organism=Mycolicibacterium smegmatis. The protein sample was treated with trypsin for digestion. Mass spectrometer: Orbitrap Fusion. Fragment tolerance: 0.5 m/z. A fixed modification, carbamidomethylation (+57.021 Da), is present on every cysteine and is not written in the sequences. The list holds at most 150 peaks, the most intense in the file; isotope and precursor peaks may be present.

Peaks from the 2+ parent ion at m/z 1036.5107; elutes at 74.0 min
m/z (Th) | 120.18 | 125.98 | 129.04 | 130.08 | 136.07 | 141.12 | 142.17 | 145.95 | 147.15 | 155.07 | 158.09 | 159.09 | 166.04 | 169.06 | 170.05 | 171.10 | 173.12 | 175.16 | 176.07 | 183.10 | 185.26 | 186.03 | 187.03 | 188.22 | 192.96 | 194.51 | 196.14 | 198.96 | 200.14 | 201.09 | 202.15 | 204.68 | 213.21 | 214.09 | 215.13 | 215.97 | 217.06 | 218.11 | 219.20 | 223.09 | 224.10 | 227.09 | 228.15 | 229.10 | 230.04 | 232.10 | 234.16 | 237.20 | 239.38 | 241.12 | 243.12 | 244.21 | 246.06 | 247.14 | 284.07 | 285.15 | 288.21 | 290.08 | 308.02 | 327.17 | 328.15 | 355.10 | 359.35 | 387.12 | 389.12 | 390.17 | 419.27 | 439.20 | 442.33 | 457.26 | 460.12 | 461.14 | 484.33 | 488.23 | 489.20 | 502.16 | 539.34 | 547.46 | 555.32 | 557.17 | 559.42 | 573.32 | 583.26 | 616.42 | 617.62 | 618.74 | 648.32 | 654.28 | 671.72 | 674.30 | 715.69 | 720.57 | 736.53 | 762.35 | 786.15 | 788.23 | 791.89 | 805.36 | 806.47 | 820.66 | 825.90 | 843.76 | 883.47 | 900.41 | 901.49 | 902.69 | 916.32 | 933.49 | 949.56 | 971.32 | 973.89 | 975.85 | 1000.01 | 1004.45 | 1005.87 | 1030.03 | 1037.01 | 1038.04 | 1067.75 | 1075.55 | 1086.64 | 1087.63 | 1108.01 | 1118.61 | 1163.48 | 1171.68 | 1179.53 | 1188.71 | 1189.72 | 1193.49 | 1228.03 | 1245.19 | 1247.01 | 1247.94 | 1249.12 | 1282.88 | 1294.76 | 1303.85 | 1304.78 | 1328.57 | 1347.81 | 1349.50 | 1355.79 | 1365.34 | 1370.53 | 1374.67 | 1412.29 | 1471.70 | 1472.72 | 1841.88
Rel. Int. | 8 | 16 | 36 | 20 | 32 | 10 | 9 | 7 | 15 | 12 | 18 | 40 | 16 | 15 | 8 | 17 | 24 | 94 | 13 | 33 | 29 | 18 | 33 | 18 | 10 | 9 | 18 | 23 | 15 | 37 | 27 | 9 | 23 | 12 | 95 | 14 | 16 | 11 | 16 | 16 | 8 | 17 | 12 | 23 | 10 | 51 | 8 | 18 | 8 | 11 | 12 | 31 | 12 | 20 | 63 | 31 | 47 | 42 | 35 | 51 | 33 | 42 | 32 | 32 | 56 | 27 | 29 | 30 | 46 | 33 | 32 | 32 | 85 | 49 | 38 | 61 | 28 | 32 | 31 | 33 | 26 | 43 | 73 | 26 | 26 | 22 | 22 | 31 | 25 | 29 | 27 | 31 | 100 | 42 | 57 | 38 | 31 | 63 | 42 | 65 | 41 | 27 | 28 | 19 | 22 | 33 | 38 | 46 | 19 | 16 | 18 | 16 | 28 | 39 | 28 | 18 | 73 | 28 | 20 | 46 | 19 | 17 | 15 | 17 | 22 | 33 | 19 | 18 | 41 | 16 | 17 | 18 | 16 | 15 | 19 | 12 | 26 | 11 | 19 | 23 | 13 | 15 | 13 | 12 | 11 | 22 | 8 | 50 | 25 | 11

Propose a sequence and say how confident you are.
- LTGDDVPADLAALTGKDEDR (high)

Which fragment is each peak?
158.09 (y1-NH3); 175.16 (y1); 187.03 (a2); 215.13 (b2); 244.21 (a3); 290.08 (y2); 387.12 (b4); 419.27 (y3); 502.16 (b5); 573.32 (a6); 583.26 (b6-H2O); 736.53 (y14^2); 786.15 (y15^2); 933.49 (y8); 1004.45 (y9); 1075.55 (y10); 1188.71 (y11); 1374.67 (y13); 1471.70 (y14); 1472.72 (y14 isotope)

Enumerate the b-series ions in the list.
b2, b4 and b5.